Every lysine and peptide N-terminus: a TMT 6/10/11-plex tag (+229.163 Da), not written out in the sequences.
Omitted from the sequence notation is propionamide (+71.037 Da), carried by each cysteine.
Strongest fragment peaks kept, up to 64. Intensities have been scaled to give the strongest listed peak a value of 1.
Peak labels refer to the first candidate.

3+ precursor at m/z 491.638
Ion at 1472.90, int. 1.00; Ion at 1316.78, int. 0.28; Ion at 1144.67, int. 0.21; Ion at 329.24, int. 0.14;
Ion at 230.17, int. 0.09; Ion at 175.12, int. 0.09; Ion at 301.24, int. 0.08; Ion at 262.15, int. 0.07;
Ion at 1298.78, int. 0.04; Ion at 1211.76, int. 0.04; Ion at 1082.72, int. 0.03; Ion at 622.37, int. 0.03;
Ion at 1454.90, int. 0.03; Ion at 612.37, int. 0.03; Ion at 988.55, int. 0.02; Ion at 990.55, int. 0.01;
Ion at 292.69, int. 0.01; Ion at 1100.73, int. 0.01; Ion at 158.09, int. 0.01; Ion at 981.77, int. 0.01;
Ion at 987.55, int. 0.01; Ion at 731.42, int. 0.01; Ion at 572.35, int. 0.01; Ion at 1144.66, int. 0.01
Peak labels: 158.09 = y1-NH3; 175.12 = y1; 230.17 = tag ion; 262.15 = y2; 301.24 = a1; 329.24 = b1; 612.37 = b3; 731.42 = y4-NH3; 1082.72 = b5; 1144.67 = y7; 1211.76 = b6; 1298.78 = b7; 1472.90 = prec
Top hit: VPWLKQ(+0.98)SR, probability 0.99
Molecular formula: C63[13C]8H115N15[15N]2O16 | Share of listed intensity explained: 80% | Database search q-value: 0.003 | Protein match: Isoform 4 of Myelin basic protein (Mbp, P04370-4) | Position in protein: 58-65 | Organism: Mus musculus | Precursor neutral mass: 1471.892 Da

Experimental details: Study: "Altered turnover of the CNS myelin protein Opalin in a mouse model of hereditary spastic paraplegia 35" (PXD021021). Taxonomy: Mus musculus. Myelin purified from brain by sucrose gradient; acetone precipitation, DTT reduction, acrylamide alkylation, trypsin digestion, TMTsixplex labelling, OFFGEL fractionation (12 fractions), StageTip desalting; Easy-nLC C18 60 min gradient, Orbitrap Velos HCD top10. Experimental condition: material: brain myelin; mixed conditions: wild type and FA2H knockout at 6, 13 and 17 months. Protease: trypsin. Data acquired on LTQ Orbitrap Velos. Processing: isotope clusters collapsed and converted to charge 1; other peaks left as measured.